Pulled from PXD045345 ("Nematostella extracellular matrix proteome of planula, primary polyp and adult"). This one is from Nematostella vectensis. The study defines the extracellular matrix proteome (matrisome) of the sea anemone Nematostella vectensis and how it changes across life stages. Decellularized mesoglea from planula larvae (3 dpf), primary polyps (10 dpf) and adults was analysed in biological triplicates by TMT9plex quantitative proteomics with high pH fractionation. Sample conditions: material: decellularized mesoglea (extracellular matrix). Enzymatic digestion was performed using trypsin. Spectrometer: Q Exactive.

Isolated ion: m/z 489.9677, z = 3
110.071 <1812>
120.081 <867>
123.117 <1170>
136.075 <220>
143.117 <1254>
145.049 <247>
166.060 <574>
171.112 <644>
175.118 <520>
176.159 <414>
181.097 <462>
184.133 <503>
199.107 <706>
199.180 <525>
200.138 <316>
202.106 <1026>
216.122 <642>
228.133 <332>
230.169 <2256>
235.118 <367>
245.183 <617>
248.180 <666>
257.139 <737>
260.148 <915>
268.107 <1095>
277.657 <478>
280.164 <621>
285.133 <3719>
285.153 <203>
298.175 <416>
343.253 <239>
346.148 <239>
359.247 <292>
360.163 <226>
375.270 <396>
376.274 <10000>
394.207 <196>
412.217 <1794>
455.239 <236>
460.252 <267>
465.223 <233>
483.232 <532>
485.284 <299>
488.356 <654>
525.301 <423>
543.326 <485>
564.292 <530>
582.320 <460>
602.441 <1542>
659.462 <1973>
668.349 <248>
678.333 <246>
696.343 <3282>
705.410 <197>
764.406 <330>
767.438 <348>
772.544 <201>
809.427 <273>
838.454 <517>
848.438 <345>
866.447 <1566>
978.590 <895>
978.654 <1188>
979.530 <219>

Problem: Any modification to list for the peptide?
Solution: Yes, the peptide carries a TMT 6/10/11-plex tag on K11.

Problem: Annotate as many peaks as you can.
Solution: 110.071 (imm H), 120.081 (imm F), 143.117 (LG-CO internal), 171.112 (LG internal), 181.097 (PT-H2O internal), 199.107 (PT internal), 200.138 (NL-CO internal), 228.133 (NL internal), 230.169 (tag ion), 235.118 (HP internal), 245.183 (y2++), 257.139 (a2), 280.164 (PTV-H2O internal), 285.133 (b2), 285.153 (NLG internal), 298.175 (PTV internal), 359.247 (y1-NH3), 376.274 (y1), 412.217 (PTVN internal), 455.239 (a4), 465.223 (b4-H2O), 483.232 (b4), 525.301 (PTVNL internal), 564.292 (b5-H2O), 582.320 (PTVNLG internal), 602.441 (y3), 659.462 (y4), 668.349 (a6), 678.333 (b6-H2O), 696.343 (b6), 772.544 (y5), 809.427 (b7), 838.454 (a8), 848.438 (b8-H2O), 866.447 (b8), 979.530 (b9)

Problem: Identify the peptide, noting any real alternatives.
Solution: FHPTVNLGILK[+229.1629] [99%]

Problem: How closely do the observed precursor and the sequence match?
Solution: The calculated m/z is 489.9677, so the error is 0.0 ppm.